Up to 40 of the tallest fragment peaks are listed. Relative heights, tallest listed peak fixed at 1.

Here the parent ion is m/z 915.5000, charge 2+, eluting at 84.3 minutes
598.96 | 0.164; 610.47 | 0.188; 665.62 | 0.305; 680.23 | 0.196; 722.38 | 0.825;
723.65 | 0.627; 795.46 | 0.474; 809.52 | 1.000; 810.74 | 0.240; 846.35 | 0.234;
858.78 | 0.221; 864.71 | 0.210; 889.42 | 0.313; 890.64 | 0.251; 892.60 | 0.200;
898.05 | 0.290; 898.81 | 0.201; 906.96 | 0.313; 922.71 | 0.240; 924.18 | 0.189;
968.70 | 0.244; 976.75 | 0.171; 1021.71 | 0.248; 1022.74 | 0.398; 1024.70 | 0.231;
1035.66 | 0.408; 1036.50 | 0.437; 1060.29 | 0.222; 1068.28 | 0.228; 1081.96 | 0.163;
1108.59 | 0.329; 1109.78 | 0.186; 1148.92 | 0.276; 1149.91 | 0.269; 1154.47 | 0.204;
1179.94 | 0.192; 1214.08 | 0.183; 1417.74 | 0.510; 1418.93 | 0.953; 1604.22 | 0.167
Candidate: NLANPTALLLSGVM[Oxidation]MLR - uncertain; NLANPTALLLSGVMM[Oxidation]LR - uncertain
Localization is not certain.
Measured neutral mass: 1828.985 Da
Fragment matches (best match):
598.96 | 0.164 [none]; 610.47 | 0.188 [y11++]; 665.62 | 0.305 [y5]; 680.23 | 0.196 [none]; 722.38 | 0.825 [y6];
723.65 | 0.627 [none]; 795.46 | 0.474 [b8]; 809.52 | 1.000 [y7]; 810.74 | 0.240 [none]; 846.35 | 0.234 [none];
858.78 | 0.221 [y16++]; 864.71 | 0.210 [none]; 889.42 | 0.313 [none]; 890.64 | 0.251 [none]; 892.60 | 0.200 [none];
898.05 | 0.290 [none]; 898.81 | 0.201 [none]; 906.96 | 0.313 [p-H2O++]; 922.71 | 0.240 [y8]; 924.18 | 0.189 [none];
968.70 | 0.244 [none]; 976.75 | 0.171 [none]; 1021.71 | 0.248 [b10]; 1022.74 | 0.398 [none]; 1024.70 | 0.231 [none];
1035.66 | 0.408 [y9]; 1036.50 | 0.437 [none]; 1060.29 | 0.222 [none]; 1068.28 | 0.228 [none]; 1081.96 | 0.163 [none];
1108.59 | 0.329 [b11]; 1109.78 | 0.186 [b11 isotope]; 1148.92 | 0.276 [y10]; 1149.91 | 0.269 [none]; 1154.47 | 0.204 [none];
1179.94 | 0.192 [none]; 1214.08 | 0.183 [none]; 1417.74 | 0.510 [y13]; 1418.93 | 0.953 [none]; 1604.22 | 0.167 [none]

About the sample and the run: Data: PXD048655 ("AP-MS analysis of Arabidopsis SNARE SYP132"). Sample from Arabidopsis thaliana. The study identifies proteins that associate with the Arabidopsis plasma membrane SNARE SYP132. GFP-SYP132 and the control GPI-GFP were immunoprecipitated with GFP-trap from purified plasma membrane fractions, and the co-purified proteins were identified by LC-MS/MS. Experimental condition: material: plasma membrane fraction, GFP-trap co-immunoprecipitate. Digestion protease: trypsin. Instrument used: LTQ Orbitrap Elite. Fragmentation used: CID. MS2 resolution: low (0.5 m/z tolerance).